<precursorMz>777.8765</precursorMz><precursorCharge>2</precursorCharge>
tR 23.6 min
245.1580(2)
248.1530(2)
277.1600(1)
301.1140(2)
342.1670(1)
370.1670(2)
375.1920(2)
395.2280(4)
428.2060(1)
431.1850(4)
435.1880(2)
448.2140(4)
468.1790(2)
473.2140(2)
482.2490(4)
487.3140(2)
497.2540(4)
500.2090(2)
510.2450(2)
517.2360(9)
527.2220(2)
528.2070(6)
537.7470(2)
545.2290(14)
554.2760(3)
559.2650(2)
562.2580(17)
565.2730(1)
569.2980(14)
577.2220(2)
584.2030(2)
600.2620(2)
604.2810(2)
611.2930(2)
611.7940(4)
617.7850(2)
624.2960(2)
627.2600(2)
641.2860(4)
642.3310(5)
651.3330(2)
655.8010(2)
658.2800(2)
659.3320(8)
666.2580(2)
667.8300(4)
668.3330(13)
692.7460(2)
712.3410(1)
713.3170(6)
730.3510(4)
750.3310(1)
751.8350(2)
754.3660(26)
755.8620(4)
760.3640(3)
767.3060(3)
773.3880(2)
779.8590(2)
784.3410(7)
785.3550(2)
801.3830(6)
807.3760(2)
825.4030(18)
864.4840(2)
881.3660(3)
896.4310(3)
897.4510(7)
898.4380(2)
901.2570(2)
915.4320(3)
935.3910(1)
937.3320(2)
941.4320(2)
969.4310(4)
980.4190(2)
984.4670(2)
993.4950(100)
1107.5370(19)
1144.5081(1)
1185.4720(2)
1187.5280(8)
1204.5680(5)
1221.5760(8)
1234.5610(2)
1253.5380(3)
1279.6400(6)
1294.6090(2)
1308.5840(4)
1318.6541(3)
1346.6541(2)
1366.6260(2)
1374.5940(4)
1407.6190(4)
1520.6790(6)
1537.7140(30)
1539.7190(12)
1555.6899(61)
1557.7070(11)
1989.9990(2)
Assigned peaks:
y10: 993.4950
y7: 754.3660
y11: 1107.5370
y8: 825.4030
b5: 562.2580
b5-NH3: 545.2290
y5: 569.2980
y12: 1221.5760
y13-NH3++: 659.3320
b7-NH3: 713.3170
b8: 801.3830
y12-NH3: 1204.5680
y4: 482.2490
y3: 395.2280
y10++: 497.2540
y13++: 667.8300
b4: 448.2140
b10-NH3: 969.4310
b7: 730.3510
b4-NH3: 431.1850
b9: 915.4320
y9: 896.4310
y11++: 554.2760
a8: 773.3880
y12++: 611.2930
b7-H2O: 712.3410
Putative peptide: GYLNNPAANASSFTK, very strong, 99%
Mods: none | Molecular formula: C68H103N19O23 | Monoisotopic mass: 1553.7474 Da | Order not shown by the fragments: G1-Y2, F13-K15

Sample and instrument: Organism(s): Periconia digitata. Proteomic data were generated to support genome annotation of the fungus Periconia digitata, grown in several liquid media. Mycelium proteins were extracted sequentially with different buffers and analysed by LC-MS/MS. Sample details: strain: Y3 (CNCM I-4278); material: mycelium. The protein sample was treated with trypsin for digestion. Acquired on timsTOF Pro.